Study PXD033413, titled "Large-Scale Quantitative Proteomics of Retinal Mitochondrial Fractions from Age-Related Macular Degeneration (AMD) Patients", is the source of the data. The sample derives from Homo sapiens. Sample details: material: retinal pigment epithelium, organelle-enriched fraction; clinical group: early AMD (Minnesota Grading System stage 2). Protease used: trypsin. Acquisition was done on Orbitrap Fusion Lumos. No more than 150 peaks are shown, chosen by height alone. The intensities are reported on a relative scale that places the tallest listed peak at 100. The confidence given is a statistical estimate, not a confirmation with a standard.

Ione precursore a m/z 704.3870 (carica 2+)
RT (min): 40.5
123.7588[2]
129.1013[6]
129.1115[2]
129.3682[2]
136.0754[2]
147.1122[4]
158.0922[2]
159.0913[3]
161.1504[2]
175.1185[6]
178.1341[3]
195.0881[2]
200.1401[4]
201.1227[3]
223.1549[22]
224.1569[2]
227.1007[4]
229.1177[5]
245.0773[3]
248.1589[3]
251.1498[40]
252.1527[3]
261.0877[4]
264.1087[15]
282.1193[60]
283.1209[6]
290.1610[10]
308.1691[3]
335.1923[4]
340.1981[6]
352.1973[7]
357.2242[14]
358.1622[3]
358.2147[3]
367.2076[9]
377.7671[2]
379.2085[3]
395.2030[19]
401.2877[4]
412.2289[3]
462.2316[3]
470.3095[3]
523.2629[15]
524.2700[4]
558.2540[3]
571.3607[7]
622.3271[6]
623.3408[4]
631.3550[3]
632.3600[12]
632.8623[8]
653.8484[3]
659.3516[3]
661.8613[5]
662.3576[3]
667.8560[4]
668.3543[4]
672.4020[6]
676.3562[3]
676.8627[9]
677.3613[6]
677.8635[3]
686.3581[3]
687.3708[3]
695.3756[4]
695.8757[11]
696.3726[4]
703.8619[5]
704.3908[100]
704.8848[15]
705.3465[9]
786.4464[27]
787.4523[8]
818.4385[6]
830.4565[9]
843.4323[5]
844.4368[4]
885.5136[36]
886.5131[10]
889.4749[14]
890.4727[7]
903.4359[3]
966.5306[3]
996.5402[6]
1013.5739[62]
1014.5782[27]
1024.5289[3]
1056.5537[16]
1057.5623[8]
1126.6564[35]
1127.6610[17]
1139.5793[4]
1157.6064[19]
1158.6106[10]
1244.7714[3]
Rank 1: not identified
Neutral mass: 1406.759 Da